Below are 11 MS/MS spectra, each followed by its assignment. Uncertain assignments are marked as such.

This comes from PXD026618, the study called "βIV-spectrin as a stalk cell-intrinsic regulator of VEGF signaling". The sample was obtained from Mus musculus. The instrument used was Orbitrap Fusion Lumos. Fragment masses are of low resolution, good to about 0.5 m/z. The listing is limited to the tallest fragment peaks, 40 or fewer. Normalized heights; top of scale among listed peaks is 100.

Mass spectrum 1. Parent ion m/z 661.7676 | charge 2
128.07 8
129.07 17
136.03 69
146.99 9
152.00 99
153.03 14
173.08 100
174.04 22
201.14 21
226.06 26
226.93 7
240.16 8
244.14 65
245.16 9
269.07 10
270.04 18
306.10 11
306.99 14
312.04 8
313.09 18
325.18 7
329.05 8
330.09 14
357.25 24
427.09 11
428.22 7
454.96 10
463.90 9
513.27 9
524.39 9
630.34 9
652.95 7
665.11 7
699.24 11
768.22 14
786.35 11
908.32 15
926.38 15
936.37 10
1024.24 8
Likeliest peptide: TVS[Phospho]ASS[Phospho]TGDLPK (0.75); alternatively TVS[Phospho]AS[Phospho]STGDLPK (0.10); alternatively TVS[Phospho]ASST[Phospho]GDLPK (0.10)
The fragments leave the site open.
Source protein: SRSF protein kinase 2 (Srpk2, O54781)
Peaks accounted for (top candidate): y(1)-H2O+ = 129.07 | y(1)+ = 146.99 | a(2)+ = 173.08 | b(2)+ = 201.14 | y(2)-H2O+ = 226.06 | y(2)+ = 244.14 | b(3)-H3PO4+ = 270.04 | y(3)+ = 357.25 | b(5)-H3PO4+ = 428.22 | y(6)+ = 630.34 | prec-H2O++ = 652.95 | a(6)+ = 665.11 | y(7)-H3PO4+ = 699.24 | y(8)-H3PO4+ = 786.35 | y(10)-H3PO4+ = 1024.24

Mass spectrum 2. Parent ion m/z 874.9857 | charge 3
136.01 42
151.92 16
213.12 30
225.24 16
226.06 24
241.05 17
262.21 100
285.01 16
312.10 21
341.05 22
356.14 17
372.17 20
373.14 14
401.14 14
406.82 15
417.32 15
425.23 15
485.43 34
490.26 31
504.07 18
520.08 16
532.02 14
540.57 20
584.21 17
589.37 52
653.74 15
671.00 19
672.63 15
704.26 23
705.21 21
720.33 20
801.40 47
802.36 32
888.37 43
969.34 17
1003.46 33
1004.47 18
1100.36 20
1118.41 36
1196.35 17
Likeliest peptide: KPDYS[Phospho]S[Phospho]S[Phospho]EEELDDSPDVLDSR (0.70); alternatively KPDY[Phospho]SS[Phospho]S[Phospho]EEELDDSPDVLDSR (0.15); alternatively KPDY[Phospho]S[Phospho]SS[Phospho]EEELDDSPDVLDSR (0.10); alternatively KPDY[Phospho]S[Phospho]S[Phospho]SEEELDDSPDVLDSR (0.05)
The fragments leave the site open.
Source protein: Biorientation of chromosomes in cell division protein 1-like 1 (Bod1l, E9Q6J5)
Peaks accounted for (top candidate): Imm-Y = 136.01 | b(2)+ = 226.06 | y(2)+ = 262.21 | b(3)+ = 341.05 | y(7)++ = 401.14 | y(4)+ = 490.26 | b(4)+ = 504.07 | y(5)+ = 589.37 | b(5)+ = 671.00 | y(6)+ = 704.26 | y(7)+ = 801.40 | y(8)+ = 888.37 | y(9)+ = 1003.46 | y(9)+ 13C = 1004.47 | y(10)+ = 1118.41

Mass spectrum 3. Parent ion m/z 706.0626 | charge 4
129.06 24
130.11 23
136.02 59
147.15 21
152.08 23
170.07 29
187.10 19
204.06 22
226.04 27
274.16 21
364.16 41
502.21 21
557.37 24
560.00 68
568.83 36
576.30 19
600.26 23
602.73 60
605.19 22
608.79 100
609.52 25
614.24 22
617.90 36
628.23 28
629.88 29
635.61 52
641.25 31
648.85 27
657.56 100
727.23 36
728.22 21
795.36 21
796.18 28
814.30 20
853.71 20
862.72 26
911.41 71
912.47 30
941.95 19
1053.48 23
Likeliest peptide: S[Phospho]RDESASETSTPSEHSAAPSPQVEVR (0.40); alternatively SRDES[Phospho]ASETSTPSEHSAAPSPQVEVR (0.20); alternatively SRDESASETST[Phospho]PSEHSAAPSPQVEVR (0.10); alternatively SRDESASETSTPSEHS[Phospho]AAPSPQVEVR (0.05); alternatively something else (0.25)
The fragments leave the site open.
Peaks accounted for (top candidate): b(2)-H3PO4+ = 226.04 | y(2)+ = 274.16 | y(4)+ = 502.21 | b(6)-H3PO4+ = 628.23 | y(6)+ = 727.23 | y(6)+ 13C = 728.22 | y(7)+ = 814.30 | y(8)+ = 911.41 | y(8)+ 13C = 912.47 | y(10)+ = 1053.48

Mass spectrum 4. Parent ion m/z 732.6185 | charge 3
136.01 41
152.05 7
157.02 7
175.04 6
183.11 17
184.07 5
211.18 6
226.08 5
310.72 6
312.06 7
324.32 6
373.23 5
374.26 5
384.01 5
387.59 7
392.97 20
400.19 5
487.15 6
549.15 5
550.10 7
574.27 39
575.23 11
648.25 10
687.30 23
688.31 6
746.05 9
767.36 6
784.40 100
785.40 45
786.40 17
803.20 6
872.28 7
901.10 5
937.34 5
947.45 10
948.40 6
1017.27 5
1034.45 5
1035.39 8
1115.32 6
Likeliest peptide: SRS[Phospho]S[Phospho]S[Phospho]VGSSSSYPISSAGPR (0.20); alternatively S[Phospho]RS[Phospho]S[Phospho]SVGSSSSYPISSAGPR (0.20); alternatively S[Phospho]RS[Phospho]SS[Phospho]VGSSSSYPISSAGPR (0.20); alternatively S[Phospho]RSS[Phospho]S[Phospho]VGSSSSYPISSAGPR (0.15); alternatively something else (0.25)
The fragments leave the site open.
Peaks accounted for (top candidate): Imm-Y = 136.01 | y(1)+ = 175.04 | b(2)-H2O+ = 226.08 | y(3)-NH3+ = 312.06 | b(5)-H3PO4++ = 324.32 | b(5)++ = 373.23 | y(8)++ or b(3)-H2O+ = 392.97 | y(4)+ = 400.19 | y(5)+ = 487.15 | a(4)+ = 550.10 | y(6)+ = 574.27 | y(6)+ 13C = 575.23 | y(13)++ = 648.25 | y(7)+ = 687.30 | y(7)+ 13C = 688.31 | b(13)-H2O++ or b(6)-H3PO4+ = 746.05 | y(8)-NH3+ = 767.36 | y(8)+ = 784.40 | y(8)+ 13C = 785.40 | b(7)-H3PO4+ = 803.20 | b(7)+ = 901.10 | y(9)+ = 947.45 | y(9)+ 13C = 948.40 | y(10)+ = 1034.45

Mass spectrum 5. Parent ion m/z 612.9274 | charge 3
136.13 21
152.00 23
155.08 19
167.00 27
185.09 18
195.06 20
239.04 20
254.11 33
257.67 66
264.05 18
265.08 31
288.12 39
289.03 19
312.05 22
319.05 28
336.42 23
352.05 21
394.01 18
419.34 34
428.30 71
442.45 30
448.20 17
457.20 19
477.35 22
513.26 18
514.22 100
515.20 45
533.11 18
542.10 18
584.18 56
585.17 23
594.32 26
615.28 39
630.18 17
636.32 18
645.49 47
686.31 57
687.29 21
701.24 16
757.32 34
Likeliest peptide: unidentified

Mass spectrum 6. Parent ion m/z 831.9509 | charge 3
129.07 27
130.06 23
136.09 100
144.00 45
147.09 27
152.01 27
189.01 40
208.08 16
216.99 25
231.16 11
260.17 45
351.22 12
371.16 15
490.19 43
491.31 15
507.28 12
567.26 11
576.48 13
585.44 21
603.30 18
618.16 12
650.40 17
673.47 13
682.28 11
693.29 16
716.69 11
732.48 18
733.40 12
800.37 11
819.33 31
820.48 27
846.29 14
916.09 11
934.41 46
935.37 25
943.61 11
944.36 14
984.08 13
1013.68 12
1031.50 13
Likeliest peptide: DTYS[Phospho]DRS[Phospho]GSS[Phospho]S[Phospho]PDSEITELK (0.25); alternatively DTYS[Phospho]DRS[Phospho]GS[Phospho]SS[Phospho]PDSEITELK (0.20); alternatively DTYS[Phospho]DRSGS[Phospho]S[Phospho]S[Phospho]PDSEITELK (0.10); alternatively DTYS[Phospho]DRS[Phospho]GS[Phospho]S[Phospho]SPDSEITELK (0.05); alternatively something else (0.40)
The fragments leave the site open.
Peaks accounted for (top candidate): y(1)-H2O+ = 129.07 | Imm-Y = 136.09 | y(1)+ = 147.09 | a(2)+ = 189.01 | b(2)+ = 216.99 | y(2)+ = 260.17 | y(3)-H2O+ = 371.16 | y(4)+ = 490.19 | y(4)+ 13C = 491.31 | y(5)+ = 603.30 | y(6)+ or b(11)++ = 732.48 | y(7)+ = 819.33 | y(8)+ = 934.41 | y(8)+ 13C = 935.37 | y(9)+ = 1031.50

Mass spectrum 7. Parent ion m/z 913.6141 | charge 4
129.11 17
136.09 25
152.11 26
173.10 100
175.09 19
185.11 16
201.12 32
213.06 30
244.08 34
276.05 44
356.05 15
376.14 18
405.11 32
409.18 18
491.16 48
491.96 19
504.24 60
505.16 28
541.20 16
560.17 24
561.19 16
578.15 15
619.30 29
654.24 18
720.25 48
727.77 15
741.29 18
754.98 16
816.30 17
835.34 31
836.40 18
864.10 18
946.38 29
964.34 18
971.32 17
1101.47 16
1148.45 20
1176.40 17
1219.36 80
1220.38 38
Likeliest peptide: no peptide assigned

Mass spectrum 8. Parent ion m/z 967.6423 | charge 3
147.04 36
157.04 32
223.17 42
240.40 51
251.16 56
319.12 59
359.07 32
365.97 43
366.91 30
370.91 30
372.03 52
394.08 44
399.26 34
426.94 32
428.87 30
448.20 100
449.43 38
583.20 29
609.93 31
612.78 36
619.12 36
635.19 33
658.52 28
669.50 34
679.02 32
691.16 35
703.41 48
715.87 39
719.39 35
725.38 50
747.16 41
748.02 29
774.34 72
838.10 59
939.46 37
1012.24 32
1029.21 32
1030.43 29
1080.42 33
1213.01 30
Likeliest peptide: unknown

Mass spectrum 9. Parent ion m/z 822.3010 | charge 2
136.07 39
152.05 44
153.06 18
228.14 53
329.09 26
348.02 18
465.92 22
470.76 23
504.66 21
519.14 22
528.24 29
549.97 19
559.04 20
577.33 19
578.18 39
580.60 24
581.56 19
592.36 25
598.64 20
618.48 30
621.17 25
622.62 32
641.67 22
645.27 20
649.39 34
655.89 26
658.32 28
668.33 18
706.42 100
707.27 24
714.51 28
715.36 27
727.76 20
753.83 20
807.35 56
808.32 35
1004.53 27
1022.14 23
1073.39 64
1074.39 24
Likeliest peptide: no reliable match

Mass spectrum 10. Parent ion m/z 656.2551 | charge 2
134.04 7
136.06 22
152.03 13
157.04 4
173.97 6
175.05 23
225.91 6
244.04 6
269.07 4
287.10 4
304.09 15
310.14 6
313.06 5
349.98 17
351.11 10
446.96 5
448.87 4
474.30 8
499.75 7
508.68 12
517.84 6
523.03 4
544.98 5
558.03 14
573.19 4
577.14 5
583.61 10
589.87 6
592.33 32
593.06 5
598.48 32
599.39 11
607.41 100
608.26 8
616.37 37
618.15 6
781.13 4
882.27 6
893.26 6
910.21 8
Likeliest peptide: RSS[Phospho]MSSYEER (0.40); alternatively RSSMSS[Phospho]YEER (0.25); alternatively RS[Phospho]SMSSYEER (0.20); alternatively RSSMS[Phospho]SYEER (0.15)
The fragments leave the site open.
Source protein: Fasciculation and elongation protein zeta-2 (Fez2, Q6TYB5)
Peaks accounted for (top candidate): Imm-Y = 136.06 | y(1)-H2O+ = 157.04 | y(1)+ = 175.05 | b(2)+ = 244.04 | y(2)-NH3+ = 287.10 | y(2)+ = 304.09 | b(3)-H3PO4+ = 313.06 | prec-H3PO4++ = 607.41 | b(6)-H3PO4+ = 618.15 | b(7)-H3PO4+ = 781.13 | b(8)-H3PO4+ = 910.21

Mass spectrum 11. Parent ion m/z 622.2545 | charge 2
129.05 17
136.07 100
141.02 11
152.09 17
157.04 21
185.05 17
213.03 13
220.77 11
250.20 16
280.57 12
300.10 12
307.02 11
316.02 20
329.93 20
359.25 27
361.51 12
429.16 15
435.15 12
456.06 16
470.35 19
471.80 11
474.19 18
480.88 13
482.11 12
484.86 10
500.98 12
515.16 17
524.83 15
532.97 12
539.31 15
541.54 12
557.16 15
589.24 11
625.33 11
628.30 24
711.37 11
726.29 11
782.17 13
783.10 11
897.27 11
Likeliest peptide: none found